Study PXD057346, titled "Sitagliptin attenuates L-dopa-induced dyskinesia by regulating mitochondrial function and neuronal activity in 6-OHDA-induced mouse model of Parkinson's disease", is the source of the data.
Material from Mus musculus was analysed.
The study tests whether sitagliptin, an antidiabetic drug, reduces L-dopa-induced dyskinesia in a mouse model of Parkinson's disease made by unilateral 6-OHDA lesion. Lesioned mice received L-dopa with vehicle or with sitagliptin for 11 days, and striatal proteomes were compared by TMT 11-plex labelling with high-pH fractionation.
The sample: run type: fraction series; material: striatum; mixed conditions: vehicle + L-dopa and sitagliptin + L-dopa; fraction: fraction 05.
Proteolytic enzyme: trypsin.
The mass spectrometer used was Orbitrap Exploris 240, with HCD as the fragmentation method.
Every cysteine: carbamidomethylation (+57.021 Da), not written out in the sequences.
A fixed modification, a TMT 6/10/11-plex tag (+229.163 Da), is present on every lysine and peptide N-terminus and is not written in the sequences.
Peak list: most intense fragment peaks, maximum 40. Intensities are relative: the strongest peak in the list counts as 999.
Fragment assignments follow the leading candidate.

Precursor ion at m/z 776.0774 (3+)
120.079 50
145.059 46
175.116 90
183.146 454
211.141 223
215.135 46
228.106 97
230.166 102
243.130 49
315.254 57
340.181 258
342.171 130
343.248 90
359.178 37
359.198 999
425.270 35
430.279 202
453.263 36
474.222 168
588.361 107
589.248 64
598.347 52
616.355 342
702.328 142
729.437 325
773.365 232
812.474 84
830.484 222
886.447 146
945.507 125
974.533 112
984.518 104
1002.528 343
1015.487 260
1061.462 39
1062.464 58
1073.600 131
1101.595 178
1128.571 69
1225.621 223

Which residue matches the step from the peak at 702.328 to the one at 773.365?
Between the peaks lies a gap of 71.037, matching alanine (A), for which the residue mass is 71.037.

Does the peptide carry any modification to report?
Yes. To be listed: deamidation on N6.

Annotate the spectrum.
| m/z | ion |
|---|---|
| 175.116 | y(1)+ +R |
| 359.198 | y(3)+ +PS |
| 474.222 | y(4)+ +D |
| 589.248 | y(5)+ +D |
| 702.328 | y(6)+ +L |
| 773.365 | y(7)+ +A |
| 886.447 | y(8)+ +I |
| 1015.487 | y(9)+ +E |
| 1128.571 | y(10)+ +I |
| 1225.621 | y(11)+ +P |
| 343.248 | b(1)+ +I |
| 430.279 | b(2)+ +S |
| 616.355 | b(3)+ +W |
| 729.437 | b(4)+ +L |
| 830.484 | b(5)+ +T |
| 945.507 | b(6)+ +N[Deamidated] |
| 1002.528 | b(7)+ +G |
| 1101.595 | b(8)+ +V |
| 342.171 | y(3)-NH3+ |
| 598.347 | b(3)-H2O+ |
| 812.474 | b(5)-H2O+ |
| 984.518 | b(7)-H2O+ |
| 315.254 | a(1)+ |
| 588.361 | a(3)+ |
| 974.533 | a(7)+ |
| 1073.600 | a(8)+ |
| 183.146 | PI-CO internal |
| 211.141 | PI internal |
| 215.135 | LT internal |
| 243.130 | IE internal |
| 340.181 | PIE internal |
| 453.263 | PIEI internal |
| 230.166 | cleaved tag |

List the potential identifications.
- ISWLTN[Deamidated]GVPIEIALDDPSR	99%

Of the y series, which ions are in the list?
y1, y3, y4, y5, y6, y7, y8, y9, y10 and y11.

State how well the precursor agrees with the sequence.
Referenced to the computed m/z of 776.0879, the error is -13.5 ppm.

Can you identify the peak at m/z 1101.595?
Peak m/z 1101.595 -> b(8)+: the first 8 residues (ISWLTNGV), charge 1+.